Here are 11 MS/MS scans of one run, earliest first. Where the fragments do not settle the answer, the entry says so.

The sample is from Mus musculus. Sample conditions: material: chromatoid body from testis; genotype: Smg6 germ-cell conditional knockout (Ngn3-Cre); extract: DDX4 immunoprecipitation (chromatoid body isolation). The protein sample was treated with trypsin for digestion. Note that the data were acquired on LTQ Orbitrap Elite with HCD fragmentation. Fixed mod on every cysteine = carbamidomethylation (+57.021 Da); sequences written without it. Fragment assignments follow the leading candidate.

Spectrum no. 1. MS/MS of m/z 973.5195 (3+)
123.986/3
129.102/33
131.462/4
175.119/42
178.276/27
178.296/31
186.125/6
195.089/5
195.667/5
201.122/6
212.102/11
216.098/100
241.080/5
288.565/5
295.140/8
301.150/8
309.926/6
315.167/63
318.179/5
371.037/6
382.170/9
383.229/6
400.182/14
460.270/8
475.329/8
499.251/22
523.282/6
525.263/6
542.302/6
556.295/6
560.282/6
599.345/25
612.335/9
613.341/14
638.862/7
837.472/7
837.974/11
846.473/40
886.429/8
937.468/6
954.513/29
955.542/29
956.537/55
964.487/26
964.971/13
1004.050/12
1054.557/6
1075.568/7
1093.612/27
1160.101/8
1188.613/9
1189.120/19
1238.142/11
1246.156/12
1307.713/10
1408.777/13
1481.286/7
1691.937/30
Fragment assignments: 175.119: y1; 599.345: y5; 956.537: y8; 1093.612: y9; 1408.777: y12; 1691.937: y15; 846.473: y15++; 954.513: y17++; 1004.050: y18++; 1054.557: y19++; 1188.613: y22++; 216.098: b2; 315.167: b3; 542.302: b5; 1160.101: b22++; 837.472: y15-H2O++; 837.974: y15-NH3++; 525.263: b5-NH3; 201.122: internal TV; 212.102: internal PN; 1189.120: y22++ isotope
Ranked matches:
1. TNVINGPNTVTDPSVTTLHTQKPVLDR isolated at M+1	85%
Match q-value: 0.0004

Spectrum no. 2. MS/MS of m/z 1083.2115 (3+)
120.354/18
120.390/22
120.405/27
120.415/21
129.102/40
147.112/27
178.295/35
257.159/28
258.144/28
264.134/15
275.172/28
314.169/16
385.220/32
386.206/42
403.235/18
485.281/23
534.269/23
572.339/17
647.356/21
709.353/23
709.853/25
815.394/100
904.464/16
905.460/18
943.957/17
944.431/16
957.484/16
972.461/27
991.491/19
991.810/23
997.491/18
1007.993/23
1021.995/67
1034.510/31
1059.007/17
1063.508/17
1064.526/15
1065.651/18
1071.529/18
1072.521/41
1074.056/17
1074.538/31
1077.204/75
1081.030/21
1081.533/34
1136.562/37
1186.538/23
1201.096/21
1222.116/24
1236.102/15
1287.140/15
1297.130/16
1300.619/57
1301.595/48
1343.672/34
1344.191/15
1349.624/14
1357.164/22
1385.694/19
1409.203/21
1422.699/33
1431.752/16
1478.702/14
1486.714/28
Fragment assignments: 147.112: y1; 275.172: y2; 403.235: y3; 534.269: y4; 647.356: y5; 485.281: b5; 709.353: b13++; 815.394: b15++; 943.957: b17++; 972.461: b18++; 1021.995: b19++; 1072.521: b20++; 1136.562: b21++; 1236.102: b24++; 1300.619: b25++; 1357.164: b26++; 1422.699: b27++; 1486.714: b28++; 129.102: y1-H2O; 257.159: y2-H2O; 258.144: y2-NH3; 385.220: y3-H2O; 386.206: y3-NH3; 957.484: y9-H2O; 1063.508: b20-H2O++; 1077.204: parent-NH3+++; 314.169: internal AEL; 709.853: b13++ isotope
Ranked matches:
1. IASGRPYNPSMSRPDAWGVTKGAAELMQQK isolated at M+1	90%
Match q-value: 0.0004 | Protein match: Betaine--homocysteine S-methyltransferase 1 (Bhmt, O35490)

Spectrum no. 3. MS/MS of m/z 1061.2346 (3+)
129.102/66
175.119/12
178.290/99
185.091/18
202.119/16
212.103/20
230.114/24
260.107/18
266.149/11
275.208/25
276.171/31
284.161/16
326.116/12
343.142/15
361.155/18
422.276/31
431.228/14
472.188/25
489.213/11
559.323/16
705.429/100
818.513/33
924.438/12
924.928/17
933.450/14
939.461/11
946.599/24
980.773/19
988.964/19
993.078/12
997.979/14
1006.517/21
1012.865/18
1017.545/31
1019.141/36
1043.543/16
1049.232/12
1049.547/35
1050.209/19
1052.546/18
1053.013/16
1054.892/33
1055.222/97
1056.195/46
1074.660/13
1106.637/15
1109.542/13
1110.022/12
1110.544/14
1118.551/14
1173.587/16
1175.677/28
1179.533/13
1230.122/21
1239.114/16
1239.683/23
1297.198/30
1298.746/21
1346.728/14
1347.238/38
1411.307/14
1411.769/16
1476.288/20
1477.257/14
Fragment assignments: 275.208: y2; 422.276: y3; 705.429: y6; 818.513: y7; 946.599: y8; 1074.660: y9; 993.078: y17++; 1106.637: y19++; 1239.683: y21++; 1297.198: y22++; 1346.728: y23++; 1476.288: y25++; 230.114: b2; 361.155: b3; 489.213: b4; 933.450: b16++; 129.102: y1-H2O; 212.103: b2-H2O; 343.142: b3-H2O; 472.188: b4-NH3; 1179.533: b10-NH3; 924.438: b16-H2O++; 924.928: b16-NH3++; 988.964: b17-NH3++; 1109.542: b19-NH3++; 1173.587: b20-NH3++; 1230.122: b21-NH3++; 202.119: a2; 1054.892: parent-H2O+++; 1055.222: parent-NH3+++; 185.091: internal PS; 260.107: internal MQ; 266.149: internal PSV-H2O; 276.171: internal FK; 284.161: internal PSV; 431.228: internal PSVF; 559.323: internal PSVFK; 1347.238: y23++ isotope
Ranked matches:
1. QTMQVDEHARPQTTLEQLQKLPSVFKK isolated at M+1	99%
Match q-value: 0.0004 | Protein match: 3-ketoacyl-CoA thiolase, mitochondrial (Acaa2, Q8BWT1)

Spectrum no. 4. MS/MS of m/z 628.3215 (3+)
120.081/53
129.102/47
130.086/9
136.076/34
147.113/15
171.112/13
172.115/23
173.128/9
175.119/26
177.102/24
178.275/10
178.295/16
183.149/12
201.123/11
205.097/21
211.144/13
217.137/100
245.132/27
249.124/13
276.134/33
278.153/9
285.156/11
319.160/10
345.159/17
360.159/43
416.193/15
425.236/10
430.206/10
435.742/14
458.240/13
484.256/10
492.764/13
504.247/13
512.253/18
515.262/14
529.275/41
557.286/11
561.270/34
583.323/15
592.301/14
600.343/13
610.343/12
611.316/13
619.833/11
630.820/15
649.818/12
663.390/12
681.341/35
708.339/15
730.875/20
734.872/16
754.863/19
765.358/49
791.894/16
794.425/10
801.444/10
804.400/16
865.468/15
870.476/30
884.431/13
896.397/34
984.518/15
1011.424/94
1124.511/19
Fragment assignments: 175.119: y1; 663.390: y5; 794.425: y6; 865.468: y7; 592.301: y10++; 649.818: y11++; 734.872: y13++; 791.894: y14++; 884.431: y16++; 171.112: b2; 583.323: b6; 120.081: imm F
Ranked matches:
1. LGQNGLDNGFAMFNKVR isolated at M+2	99%
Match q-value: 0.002 | Protein match: Peroxisomal acyl-coenzyme A oxidase 3 (Acox3, Q9EPL9)

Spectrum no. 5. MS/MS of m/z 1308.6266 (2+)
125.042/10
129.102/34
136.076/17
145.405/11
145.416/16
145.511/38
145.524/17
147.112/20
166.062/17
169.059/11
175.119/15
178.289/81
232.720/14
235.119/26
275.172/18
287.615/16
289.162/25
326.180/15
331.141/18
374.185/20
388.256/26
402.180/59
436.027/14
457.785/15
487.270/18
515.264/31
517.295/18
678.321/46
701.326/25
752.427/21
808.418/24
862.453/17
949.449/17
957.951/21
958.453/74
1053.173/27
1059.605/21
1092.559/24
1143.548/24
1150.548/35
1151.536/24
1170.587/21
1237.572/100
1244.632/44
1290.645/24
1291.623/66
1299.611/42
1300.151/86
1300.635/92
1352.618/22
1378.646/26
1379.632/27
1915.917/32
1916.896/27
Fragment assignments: 147.112: y1; 275.172: y2; 388.256: y3; 517.295: y4; 808.418: y6; 1237.572: y10; 1352.618: y11; 957.951: y16++; 331.141: b4; 402.180: b5; 515.264: b6; 701.326: b8; 1150.548: b12; 1378.646: b14; 129.102: y1-H2O; 949.449: y16-NH3++; 374.185: a5; 487.270: a6; 1299.611: parent-NH3++; 678.321: internal PHSQLD; 136.076: imm Y; 958.453: y16++ isotope
Ranked matches:
1. AGMAAIADPHSQLDPNSMYQELQK isolated at M+1	90%
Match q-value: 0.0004 | Protein match: Long-chain fatty acid transport protein 1 (Slc27a1, Q60714)

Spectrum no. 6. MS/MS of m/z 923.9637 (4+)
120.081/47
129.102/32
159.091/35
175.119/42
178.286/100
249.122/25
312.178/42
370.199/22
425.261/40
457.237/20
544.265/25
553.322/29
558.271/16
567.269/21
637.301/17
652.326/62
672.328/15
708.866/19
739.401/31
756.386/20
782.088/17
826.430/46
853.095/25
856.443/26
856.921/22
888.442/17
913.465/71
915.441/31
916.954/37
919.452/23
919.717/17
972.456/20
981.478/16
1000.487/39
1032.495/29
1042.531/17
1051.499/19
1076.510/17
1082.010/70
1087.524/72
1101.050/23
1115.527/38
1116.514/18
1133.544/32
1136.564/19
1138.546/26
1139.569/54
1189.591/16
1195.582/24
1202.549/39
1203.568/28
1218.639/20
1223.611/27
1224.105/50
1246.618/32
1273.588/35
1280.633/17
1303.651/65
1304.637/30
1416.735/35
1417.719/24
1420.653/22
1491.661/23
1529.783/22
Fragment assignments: 175.119: y1; 312.178: y2; 425.261: y3; 553.322: y4; 739.401: y5; 370.199: y5++; 826.430: y6; 913.465: y7; 457.237: y7++; 1000.487: y8; 1087.524: y9; 544.265: y9++; 1202.549: y10; 1273.588: y11; 637.301: y11++; 1420.653: y12; 888.442: y16++; 916.954: y17++; 1082.010: y20++; 1138.546: y21++; 1223.611: y23++; 1032.495: b9; 1133.544: b10; 567.269: b10++; 1246.618: b11; 1303.651: b12; 652.326: b12++; 1416.735: b13; 708.866: b13++; 972.456: y18-NH3++; 1115.527: b10-H2O; 1116.514: b10-NH3; 558.271: b10-H2O++; 1042.531: b20-H2O++; 249.122: a2; 919.452: parent-NH3++++; 120.081: imm F; 159.091: imm W; 1224.105: y23++ isotope
Ranked matches:
1. EFSGRPQMVTLGLLSDQGKGVAFADSSSSWQLHR isolated at M+1	99%
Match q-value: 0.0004 | Protein match: Steroid 17-alpha-hydroxylase/17,20 lyase (Cyp17a1, P27786)

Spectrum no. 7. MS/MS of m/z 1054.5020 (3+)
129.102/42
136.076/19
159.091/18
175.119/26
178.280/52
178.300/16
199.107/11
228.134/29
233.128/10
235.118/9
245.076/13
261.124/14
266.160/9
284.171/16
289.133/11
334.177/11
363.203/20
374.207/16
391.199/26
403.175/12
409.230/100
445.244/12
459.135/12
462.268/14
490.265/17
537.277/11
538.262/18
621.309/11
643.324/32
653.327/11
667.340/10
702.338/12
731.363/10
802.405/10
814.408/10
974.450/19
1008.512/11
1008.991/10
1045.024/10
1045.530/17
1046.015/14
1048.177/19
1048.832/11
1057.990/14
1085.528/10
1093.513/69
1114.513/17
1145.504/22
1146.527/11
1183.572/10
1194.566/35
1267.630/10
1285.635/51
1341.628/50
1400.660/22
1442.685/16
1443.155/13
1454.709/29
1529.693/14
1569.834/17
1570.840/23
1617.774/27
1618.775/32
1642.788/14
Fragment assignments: 284.171: y2; 974.450: y8; 1285.635: y11; 643.324: y11++; 1400.660: y12; 1529.693: y13; 1642.788: y14; 289.133: b2; 403.175: b3; 702.338: b5; 1145.504: b9; 129.102: y1-H2O; 266.160: y2-H2O; 1267.630: y11-H2O; 374.207: internal PYL; 445.244: internal APYL; 731.363: internal PYLLED; 136.076: imm Y; 159.091: imm W
Ranked matches:
1. CKNWIEENAPYLLEDPTLCAMAEKHK isolated at M+1	90%
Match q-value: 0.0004 | Protein match: Aldo-keto reductase family 1, member C-like (Akr1cl, Q3UXL1)

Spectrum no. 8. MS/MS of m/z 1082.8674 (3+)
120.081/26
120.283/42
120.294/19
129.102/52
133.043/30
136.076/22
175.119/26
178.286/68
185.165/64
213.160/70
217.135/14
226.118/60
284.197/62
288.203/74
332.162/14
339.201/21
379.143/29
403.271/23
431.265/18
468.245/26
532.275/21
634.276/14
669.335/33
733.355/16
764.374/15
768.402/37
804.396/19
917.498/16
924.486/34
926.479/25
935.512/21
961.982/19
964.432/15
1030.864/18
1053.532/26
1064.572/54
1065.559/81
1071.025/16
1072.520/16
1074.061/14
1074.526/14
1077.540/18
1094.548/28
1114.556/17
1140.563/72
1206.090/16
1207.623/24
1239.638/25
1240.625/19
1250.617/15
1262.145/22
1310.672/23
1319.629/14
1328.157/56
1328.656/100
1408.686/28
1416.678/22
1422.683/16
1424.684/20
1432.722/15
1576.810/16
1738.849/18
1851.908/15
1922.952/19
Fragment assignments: 175.119: y1; 288.203: y2; 532.275: y4; 669.335: y5; 768.402: y6; 924.486: y8; 1053.532: y9; 1140.563: y10; 1239.638: y11; 1310.672: y12; 1738.849: y16; 1851.908: y17; 926.479: y17++; 1922.952: y18; 961.982: y18++; 1206.090: y23++; 1328.157: y25++; 213.160: b2; 284.197: b3; 431.265: b4; 1319.629: y25-NH3++; 185.165: a2; 403.271: a4; 332.162: internal PFS; 379.143: internal AFC; 120.081: imm F; 133.043: imm C(cam); 1328.656: y25++ isotope
Ranked matches:
1. LVAFCPFSSSQVALENANAVSEGVVHEDLR isolated at M+1	90%
Protein match: Nucleolar protein 56 (Nop56, Q9D6Z1)

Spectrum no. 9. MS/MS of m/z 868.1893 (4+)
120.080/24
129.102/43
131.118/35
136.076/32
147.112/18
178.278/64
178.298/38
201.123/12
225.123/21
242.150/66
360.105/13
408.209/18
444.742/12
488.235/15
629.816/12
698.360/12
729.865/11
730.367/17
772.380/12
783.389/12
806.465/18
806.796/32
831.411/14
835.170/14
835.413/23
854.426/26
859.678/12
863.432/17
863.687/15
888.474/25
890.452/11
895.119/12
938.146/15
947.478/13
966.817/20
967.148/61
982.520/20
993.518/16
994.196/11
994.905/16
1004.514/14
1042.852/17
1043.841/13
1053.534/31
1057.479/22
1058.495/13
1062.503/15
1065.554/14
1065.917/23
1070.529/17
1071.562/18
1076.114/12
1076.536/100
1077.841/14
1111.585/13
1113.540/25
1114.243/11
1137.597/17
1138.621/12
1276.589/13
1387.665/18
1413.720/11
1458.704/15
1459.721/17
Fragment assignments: 147.112: y1; 408.209: y4; 783.389: y7; 854.426: y8; 982.520: y9; 629.816: y11++; 1387.665: y12; 1458.704: y13; 729.865: y13++; 966.817: y25+++; 1004.514: y26+++; 1042.852: y27+++; 1076.536: y28+++; 242.150: b2; 129.102: y1-H2O; 225.123: b2-NH3; 947.478: b16-H2O++; 863.432: parent-H2O++++; 863.687: parent-NH3++++; 120.080: imm F; 730.367: y13++ isotope; 967.148: y25+++ isotope
Ranked matches:
1. LQTDISELENRELLEQVAEFEKAEFVSSSK isolated at M+1	70%
2. LQTDISELEN[Deamidated]RELLEQVAEFEKAEFVSSSK	10%
3. LQTDISELENRELLEQ[Deamidated]VAEFEKAEFVSSSK	5%
Protein match: Leucine zipper transcription factor-like protein 1 (Lztfl1, Q9JHQ5)

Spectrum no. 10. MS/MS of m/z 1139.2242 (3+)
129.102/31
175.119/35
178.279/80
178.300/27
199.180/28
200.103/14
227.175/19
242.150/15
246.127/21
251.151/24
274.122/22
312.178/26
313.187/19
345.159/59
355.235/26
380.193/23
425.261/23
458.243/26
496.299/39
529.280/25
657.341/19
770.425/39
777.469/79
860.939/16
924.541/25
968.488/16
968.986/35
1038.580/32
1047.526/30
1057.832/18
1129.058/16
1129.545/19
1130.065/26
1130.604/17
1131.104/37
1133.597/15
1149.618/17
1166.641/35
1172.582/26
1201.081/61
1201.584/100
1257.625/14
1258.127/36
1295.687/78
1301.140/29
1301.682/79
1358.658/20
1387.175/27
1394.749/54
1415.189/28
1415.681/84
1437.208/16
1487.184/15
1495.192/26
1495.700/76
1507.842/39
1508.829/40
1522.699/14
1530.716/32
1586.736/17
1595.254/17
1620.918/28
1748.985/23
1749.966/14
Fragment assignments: 175.119: y1; 777.469: y7; 860.939: y15++; 968.488: y17++; 1047.526: y19++; 1129.058: y20++; 1172.582: y21++; 1201.081: y22++; 1257.625: y23++; 1301.140: y24++; 1415.189: y27++; 1495.192: y28++; 1530.716: y29++; 227.175: b2; 355.235: b3; 199.180: a2; 242.150: internal VAA; 313.187: internal LQA; 968.986: y17++ isotope; 1201.584: y22++ isotope; 1258.127: y23++ isotope; 1415.681: y27++ isotope; 1495.700: y28++ isotope
Ranked matches:
1. ILQACGGNSLGSYSASQGVNCIREDVAAFITR isolated at M+1	80%
2. ILQACGGN[Deamidated]SLGSYSASQGVNCIREDVAAFITR	5%
The extra dalton could be deamidation or an isotope peak.
Protein match: Alanine aminotransferase 2 (Gpt2, Q8BGT5)

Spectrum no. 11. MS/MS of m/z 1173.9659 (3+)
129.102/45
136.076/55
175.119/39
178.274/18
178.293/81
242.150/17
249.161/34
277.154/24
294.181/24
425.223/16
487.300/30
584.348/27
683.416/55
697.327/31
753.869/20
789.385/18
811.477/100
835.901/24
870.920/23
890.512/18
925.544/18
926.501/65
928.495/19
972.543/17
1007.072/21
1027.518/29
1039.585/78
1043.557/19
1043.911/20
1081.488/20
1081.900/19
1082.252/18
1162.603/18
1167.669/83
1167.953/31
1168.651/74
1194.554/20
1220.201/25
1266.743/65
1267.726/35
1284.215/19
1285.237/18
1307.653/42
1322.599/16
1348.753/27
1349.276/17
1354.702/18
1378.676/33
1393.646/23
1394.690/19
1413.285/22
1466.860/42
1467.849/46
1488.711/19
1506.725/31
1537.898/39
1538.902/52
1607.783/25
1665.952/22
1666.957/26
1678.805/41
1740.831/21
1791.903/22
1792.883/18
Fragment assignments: 175.119: y1; 683.416: y6; 811.477: y7; 926.501: y8; 1039.585: y9; 1167.669: y10; 584.348: y10++; 1266.743: y11; 1466.860: y13; 1537.898: y14; 1665.952: y15; 925.544: y17++; 1007.072: y18++; 1284.215: y23++; 277.154: b2; 1194.554: b10; 1322.599: b11; 1393.646: b12; 697.327: b12++; 1506.725: b13; 753.869: b13++; 1740.831: b15; 870.920: b15++; 1354.702: b24++; 1488.711: b13-H2O; 249.161: a2; 1167.953: parent-NH3+++; 242.150: internal LQ; 136.076: imm Y; 1538.902: y14 isotope; 1666.957: y15 isotope
Ranked matches:
1. YLDSDTEKELQALYALQASIVKLDQPANLLR isolated at M+1	99%
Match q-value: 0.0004 | Protein match: Eukaryotic translation initiation factor 4 gamma 3 (Eif4g3, Q80XI3)